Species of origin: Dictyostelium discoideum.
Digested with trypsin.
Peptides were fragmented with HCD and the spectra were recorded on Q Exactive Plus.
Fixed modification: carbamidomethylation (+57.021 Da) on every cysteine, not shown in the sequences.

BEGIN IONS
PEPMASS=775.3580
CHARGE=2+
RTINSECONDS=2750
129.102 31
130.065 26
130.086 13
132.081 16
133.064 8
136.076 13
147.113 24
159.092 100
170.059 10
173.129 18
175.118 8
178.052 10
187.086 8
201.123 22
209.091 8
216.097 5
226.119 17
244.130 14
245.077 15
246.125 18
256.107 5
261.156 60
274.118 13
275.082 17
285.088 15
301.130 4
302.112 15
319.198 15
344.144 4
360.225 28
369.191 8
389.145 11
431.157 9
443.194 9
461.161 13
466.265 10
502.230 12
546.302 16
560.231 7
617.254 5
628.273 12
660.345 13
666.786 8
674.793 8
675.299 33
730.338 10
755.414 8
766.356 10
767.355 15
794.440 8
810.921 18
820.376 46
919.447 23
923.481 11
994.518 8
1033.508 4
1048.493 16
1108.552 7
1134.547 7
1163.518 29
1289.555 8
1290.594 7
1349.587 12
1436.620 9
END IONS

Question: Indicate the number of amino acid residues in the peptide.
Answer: Peptide length = 12 residues.

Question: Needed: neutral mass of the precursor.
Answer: The neutral mass is 1548.701 Da, from (m/z − 1.00728) × 2.

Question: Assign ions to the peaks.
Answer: 147.11: y1 | 261.16: y2 | 360.23: y3 | 546.30: y4 | 660.35: y5 | 820.38: y6 | 919.45: y7 | 1048.49: y8 | 1163.52: y9 | 1349.59: y10 | 675.30: y10^2 | 1436.62: y11 | 201.12: b2 | 502.23: b4 | 730.34: b6 | 1289.56: b10 | 129.10: y1-H2O | 130.09: y1-NH3 | 244.13: y2-NH3 | 666.79: y10-NH3^2 | 369.19: b3-H2O | 173.13: a2 | 766.36: precursor-H2O^2 | 245.08: int. DE | 246.13: int. SW-CO | 256.11: int. SW-H2O | 274.12: int. SW | 275.08: int. CN | 301.13: int. NW | 302.11: int. WD | 344.14: int. DEV | 389.15: int. SWD | 431.16: int. WDE | 461.16: int. CNW | 560.23: int. VCNW | 159.09: imm(W)

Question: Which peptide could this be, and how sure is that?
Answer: {"ISWDEVCNWVNK": 0.99}

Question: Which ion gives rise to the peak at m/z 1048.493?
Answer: The peak at m/z 1048.493 comes from y8, that is, the last 8 residues (EVCNWVNK), charge 1+.

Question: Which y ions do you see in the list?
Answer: y1, y2, y3, y4, y5, y6, y7, y8, y9, y10 and y11.

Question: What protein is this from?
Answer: Calcium-binding protein A (cbpA, P42529), residues 100 to 111.

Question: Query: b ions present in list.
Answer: b2, b4, b6 and b10.